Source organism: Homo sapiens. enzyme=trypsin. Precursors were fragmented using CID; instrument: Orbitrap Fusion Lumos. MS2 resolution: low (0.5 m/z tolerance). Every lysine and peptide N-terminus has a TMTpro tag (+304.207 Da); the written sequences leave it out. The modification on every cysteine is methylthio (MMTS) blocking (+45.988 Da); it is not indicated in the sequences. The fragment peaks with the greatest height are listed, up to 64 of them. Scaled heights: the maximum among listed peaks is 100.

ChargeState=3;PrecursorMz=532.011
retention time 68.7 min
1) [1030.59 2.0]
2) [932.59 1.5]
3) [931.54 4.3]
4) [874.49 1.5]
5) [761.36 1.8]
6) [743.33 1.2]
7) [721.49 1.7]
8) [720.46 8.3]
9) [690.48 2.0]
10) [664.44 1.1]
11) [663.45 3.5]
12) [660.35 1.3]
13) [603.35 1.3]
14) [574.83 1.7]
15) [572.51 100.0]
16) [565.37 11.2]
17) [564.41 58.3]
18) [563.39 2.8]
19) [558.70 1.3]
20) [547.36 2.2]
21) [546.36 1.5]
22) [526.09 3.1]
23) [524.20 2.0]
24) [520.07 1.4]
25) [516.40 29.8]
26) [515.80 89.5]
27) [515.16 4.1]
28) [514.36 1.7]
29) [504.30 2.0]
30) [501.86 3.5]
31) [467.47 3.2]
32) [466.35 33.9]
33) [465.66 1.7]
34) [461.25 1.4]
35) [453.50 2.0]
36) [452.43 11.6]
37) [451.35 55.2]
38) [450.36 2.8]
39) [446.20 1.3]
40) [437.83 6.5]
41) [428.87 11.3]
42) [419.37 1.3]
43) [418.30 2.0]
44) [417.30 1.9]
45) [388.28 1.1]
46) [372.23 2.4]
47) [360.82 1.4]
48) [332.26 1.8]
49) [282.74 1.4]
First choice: LGQASLGVIK
Posterior probability: 99%
Mods: only the fixed ones; Calculated monoisotopic mass: 1593.0111 Da; Intensity explained: 83%; Backbone bonds with an ion: 5 of 9; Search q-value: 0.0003; Protein's organism: Homo sapiens; Neutral mass: 1593.011 Da
Matched peaks:
1) [1030.59 2.0] none
2) [932.59 1.5] b7 M+1
3) [931.54 4.3] b7
4) [874.49 1.5] none
5) [761.36 1.8] none
6) [743.33 1.2] none
7) [721.49 1.7] y4 M+1
8) [720.46 8.3] y4
9) [690.48 2.0] none
10) [664.44 1.1] y3 M+1
11) [663.45 3.5] y3
12) [660.35 1.3] none
13) [603.35 1.3] none
14) [574.83 1.7] none
15) [572.51 100.0] b9²⁺
16) [565.37 11.2] y2 M+1
17) [564.41 58.3] y2
18) [563.39 2.8] b9-H2O²⁺
19) [558.70 1.3] none
20) [547.36 2.2] y2-NH3
21) [546.36 1.5] none
22) [526.09 3.1] prec-H2O³⁺
23) [524.20 2.0] none
24) [520.07 1.4] none
25) [516.40 29.8] none
26) [515.80 89.5] b8²⁺
27) [515.16 4.1] none
28) [514.36 1.7] none
29) [504.30 2.0] none
30) [501.86 3.5] none
31) [467.47 3.2] none
32) [466.35 33.9] b7²⁺
33) [465.66 1.7] none
34) [461.25 1.4] none
35) [453.50 2.0] none
36) [452.43 11.6] y1 M+1
37) [451.35 55.2] y1
38) [450.36 2.8] none
39) [446.20 1.3] none
40) [437.83 6.5] b6²⁺
41) [428.87 11.3] b6-H2O²⁺
42) [419.37 1.3] none
43) [418.30 2.0] b1
44) [417.30 1.9] none
45) [388.28 1.1] none
46) [372.23 2.4] b5-H2O²⁺
47) [360.82 1.4] none
48) [332.26 1.8] none
49) [282.74 1.4] none